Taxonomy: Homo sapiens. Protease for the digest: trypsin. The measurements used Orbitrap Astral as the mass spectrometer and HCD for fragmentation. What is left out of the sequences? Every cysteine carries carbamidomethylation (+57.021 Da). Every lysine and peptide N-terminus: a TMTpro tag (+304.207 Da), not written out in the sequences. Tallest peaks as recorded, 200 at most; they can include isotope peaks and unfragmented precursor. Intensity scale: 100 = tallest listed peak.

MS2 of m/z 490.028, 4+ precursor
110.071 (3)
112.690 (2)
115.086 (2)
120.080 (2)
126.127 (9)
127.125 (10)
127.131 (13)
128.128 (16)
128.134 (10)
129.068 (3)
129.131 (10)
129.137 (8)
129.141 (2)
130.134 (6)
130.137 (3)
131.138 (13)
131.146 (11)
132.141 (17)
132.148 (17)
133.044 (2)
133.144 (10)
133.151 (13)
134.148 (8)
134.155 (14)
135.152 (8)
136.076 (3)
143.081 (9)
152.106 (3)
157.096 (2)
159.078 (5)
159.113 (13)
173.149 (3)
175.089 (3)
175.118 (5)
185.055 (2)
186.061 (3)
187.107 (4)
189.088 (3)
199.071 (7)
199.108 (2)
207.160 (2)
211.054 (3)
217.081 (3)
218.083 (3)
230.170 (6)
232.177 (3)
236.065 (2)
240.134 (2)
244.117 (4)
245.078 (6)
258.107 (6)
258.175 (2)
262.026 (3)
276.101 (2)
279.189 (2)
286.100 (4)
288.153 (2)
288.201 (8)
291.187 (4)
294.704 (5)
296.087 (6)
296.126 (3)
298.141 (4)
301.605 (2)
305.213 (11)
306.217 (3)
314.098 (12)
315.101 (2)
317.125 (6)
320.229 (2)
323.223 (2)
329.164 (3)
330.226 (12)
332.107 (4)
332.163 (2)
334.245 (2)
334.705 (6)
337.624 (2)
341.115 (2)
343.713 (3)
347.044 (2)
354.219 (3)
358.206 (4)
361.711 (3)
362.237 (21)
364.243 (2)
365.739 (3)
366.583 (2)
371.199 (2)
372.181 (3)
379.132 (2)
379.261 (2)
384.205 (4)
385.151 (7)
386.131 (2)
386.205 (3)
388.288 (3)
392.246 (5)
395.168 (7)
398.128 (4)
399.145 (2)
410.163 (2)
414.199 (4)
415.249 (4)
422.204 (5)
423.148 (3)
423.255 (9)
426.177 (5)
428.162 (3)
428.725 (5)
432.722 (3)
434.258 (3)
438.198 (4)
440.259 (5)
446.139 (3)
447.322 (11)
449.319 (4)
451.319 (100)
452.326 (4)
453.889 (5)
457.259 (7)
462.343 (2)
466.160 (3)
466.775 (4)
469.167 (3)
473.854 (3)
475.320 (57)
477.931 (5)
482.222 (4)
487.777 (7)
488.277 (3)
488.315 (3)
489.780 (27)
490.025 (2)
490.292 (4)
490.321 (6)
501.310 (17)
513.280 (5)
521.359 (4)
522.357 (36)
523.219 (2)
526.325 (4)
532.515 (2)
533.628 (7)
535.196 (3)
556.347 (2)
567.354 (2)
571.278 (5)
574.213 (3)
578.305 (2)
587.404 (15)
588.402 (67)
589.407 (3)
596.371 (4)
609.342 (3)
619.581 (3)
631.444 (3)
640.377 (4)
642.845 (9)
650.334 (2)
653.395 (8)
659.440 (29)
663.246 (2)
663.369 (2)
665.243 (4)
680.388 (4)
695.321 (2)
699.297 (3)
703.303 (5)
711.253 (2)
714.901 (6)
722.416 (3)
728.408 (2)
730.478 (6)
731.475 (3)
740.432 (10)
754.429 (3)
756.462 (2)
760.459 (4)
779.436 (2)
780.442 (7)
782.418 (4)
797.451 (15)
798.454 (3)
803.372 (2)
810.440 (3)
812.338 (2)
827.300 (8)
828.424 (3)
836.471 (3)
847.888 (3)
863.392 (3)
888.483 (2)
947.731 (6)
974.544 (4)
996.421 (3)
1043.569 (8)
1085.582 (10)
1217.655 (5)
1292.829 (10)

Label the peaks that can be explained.
int. AA-CO	115.09
tag reporter	126.13
tag reporter	127.13
tag reporter	127.13
tag reporter	128.13
tag reporter	128.13
tag reporter	129.13
tag reporter	129.14
tag reporter	129.14
tag reporter	130.13
tag reporter	130.14
tag reporter	131.14
tag reporter	131.15
tag reporter	132.14
tag reporter	132.15
tag reporter	133.14
tag reporter	133.15
tag reporter	134.15
tag reporter	134.16
tag reporter	135.15
int. AA	143.08
int. VG	157.10
int. SV-CO	159.11
int. SV	187.11
int. ES-CO	189.09
int. ES-H2O	199.07
int. ES	217.08
int. DE	245.08
int. AAD	258.11
int. GSM	276.10
cleaved tag	305.21
cleaved tag iso1	306.22
int. DES-H2O	314.10
int. DES-H2O iso1	315.10
int. DES	332.11
a1	334.25
y4-H2O++	361.71
b1	362.24
a2	447.32
y1	451.32
y1 iso1	452.33
b2	475.32
precursor++++	490.03
y2	522.36
b3	588.40
b3 iso1	589.41
a4	631.44
y3	653.40
b4	659.44
y4-H2O	722.42
b5	730.48
y4	740.43
y5-H2O	779.44
y5	797.45
y5 iso1	798.45
b7	974.54
b8-H2O	1043.57
b10	1217.66

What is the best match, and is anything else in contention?
GILAADESVGSMAK, firm, 99%

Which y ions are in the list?
y1, y2, y3, y4 and y5.